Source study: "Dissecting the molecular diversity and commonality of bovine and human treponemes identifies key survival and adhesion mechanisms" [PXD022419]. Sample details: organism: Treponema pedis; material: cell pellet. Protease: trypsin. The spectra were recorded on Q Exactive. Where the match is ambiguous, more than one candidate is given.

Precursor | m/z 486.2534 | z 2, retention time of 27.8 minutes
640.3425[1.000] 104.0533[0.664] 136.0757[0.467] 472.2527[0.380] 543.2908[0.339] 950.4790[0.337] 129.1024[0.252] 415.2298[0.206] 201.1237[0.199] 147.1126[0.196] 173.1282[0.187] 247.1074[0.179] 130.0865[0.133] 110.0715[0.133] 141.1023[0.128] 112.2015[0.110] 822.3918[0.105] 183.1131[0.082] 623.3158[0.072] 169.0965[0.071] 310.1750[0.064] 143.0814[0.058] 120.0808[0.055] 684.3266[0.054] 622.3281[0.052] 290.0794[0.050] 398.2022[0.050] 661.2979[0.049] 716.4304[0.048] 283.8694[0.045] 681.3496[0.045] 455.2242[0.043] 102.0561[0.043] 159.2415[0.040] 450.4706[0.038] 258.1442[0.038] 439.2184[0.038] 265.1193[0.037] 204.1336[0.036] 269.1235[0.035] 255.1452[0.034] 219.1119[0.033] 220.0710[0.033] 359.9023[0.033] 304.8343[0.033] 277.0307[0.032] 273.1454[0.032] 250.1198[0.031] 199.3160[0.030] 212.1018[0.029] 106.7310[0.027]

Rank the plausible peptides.
ISMPAGPNGK
P(correct): 0.99

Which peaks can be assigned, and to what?
immonium M (104.0533), y1-H2O (129.1024), y1-NH3 (130.0865), internal-PA-CO (141.1023), y1 (147.1126), internal-PA (169.0965), a2 (173.1282), b2-H2O (183.1131), b2 (201.1237), y2 (204.1336), internal-PN (212.1018), internal-GPN (269.1235), y4-NH3 (398.2022), y4 (415.2298), y5-NH3 (455.2242), y5 (472.2527), y6 (543.2908), y7-NH3 (623.3158), y7 (640.3425)

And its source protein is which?
Large ribosomal subunit protein bL9 (rplI, S6A8J5, Treponema pedis), residues 79 to 88.